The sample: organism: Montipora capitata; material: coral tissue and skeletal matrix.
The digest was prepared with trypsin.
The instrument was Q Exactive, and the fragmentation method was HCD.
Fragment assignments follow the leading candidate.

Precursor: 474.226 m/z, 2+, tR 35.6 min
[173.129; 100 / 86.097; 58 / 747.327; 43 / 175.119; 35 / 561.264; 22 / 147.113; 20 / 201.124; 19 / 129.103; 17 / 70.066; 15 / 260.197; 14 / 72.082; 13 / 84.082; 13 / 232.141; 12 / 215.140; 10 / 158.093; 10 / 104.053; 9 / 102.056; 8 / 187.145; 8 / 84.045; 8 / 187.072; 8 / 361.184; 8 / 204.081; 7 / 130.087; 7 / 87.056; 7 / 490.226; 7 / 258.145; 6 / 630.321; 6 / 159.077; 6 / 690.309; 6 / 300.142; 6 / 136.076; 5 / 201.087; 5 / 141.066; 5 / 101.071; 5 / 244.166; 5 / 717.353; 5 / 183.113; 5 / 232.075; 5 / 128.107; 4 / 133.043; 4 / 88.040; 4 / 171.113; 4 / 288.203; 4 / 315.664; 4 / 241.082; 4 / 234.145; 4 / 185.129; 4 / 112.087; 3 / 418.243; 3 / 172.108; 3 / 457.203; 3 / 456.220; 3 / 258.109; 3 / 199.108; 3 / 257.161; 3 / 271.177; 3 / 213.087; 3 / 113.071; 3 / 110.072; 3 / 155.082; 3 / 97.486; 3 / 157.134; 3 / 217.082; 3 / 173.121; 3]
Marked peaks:
* 175.119 = y1 +R
* 232.141 = y2 +G
* 361.184 = y3 +E
* 490.226 = y4 +E
* 561.264 = y5 +A
* 690.309 = y6 +E
* 747.327 = y7 +G
* 201.124 = b2 +SL
* 258.145 = b3 +G
* 158.093 = y1-NH3
* 183.113 = b2-H2O
* 173.129 = a2
* 159.077 = int. GE-CO
* 171.113 = int. LG
* 187.072 = int. GE
* 201.087 = int. EA
* 258.109 = int. GEA
* 84.045 = E-H2O immonium
* 86.097 = L/I immonium
* 102.056 = E immonium
* 112.087 = R-NH3 immonium
Top hit: SLGEAEEGR
Est. probability: 0.99
Other possibilities: none found
Molecular formula: C37H62N12O17
Bond coverage: 7 of 8
Observed mass: 946.437 Da
Order not shown by the fragments: S1-L2